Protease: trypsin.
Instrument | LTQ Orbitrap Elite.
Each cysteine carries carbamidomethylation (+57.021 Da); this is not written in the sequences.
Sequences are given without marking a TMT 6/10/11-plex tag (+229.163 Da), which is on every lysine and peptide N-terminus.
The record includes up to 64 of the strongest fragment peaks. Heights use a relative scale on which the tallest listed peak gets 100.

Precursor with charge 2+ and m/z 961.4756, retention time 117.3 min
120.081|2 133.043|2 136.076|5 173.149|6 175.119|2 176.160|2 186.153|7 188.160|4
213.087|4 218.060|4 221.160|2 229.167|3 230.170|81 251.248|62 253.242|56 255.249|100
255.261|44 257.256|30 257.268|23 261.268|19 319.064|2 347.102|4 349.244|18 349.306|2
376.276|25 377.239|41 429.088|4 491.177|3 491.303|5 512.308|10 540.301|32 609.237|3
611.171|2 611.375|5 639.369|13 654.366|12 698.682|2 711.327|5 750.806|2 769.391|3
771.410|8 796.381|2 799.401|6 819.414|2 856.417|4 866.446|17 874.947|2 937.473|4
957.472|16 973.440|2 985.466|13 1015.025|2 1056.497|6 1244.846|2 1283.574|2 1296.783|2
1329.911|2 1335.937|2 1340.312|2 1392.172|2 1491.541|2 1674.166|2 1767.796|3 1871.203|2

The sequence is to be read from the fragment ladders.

From precursor m/z 961.4756 and charge 2+, the neutral mass comes to 1920.937 Da.

The y series is read from the C-terminus and starts from water plus a proton (19.018):
y1 376.276: +357.258 = K(+229.16)
y2 491.303: +115.027 = D
y3 654.366: +163.063 = Y
y4 769.391: +115.025 = D
y5 866.446: +97.055 = P
y6 937.473: +71.027 = A
y(n) 1283.574: +346.101 = perhaps C(+57.02) + W (order unknown)
From the final y ion to the full peptide (MH+): 638.37 = unidentified residues

b ions read from the N-terminal end; the starting point is a proton (1.007):
b1 377.239: +376.232 = F with the terminal +229.16
b2 540.301: +163.062 = Y
b3 639.369: +99.068 = V
b4 799.401: +160.032 = C(+57.02)
b5 856.417: +57.016 = G
b6 985.466: +129.049 = E
b7 1056.497: +71.031 = A

We match the spectrum to FYVCGEAPDYDK, calculated mass 1920.933 Da.

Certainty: 99%
Annotated peaks:
mz,ion
120.081,imm. F
133.043,imm. C(cam)
136.076,imm. Y
230.170,whole tag
347.102,internal CGE
349.244,a1
376.276,y1
377.239,b1
491.177,internal PDYD
491.303,y2
512.308,a2
540.301,b2
611.375,a3
639.369,b3
654.366,y3
769.391,y4
771.410,a4
799.401,b4
856.417,b5
866.446,y5
937.473,y6
957.472,a6
985.466,b6
1056.497,b7
1283.574,y9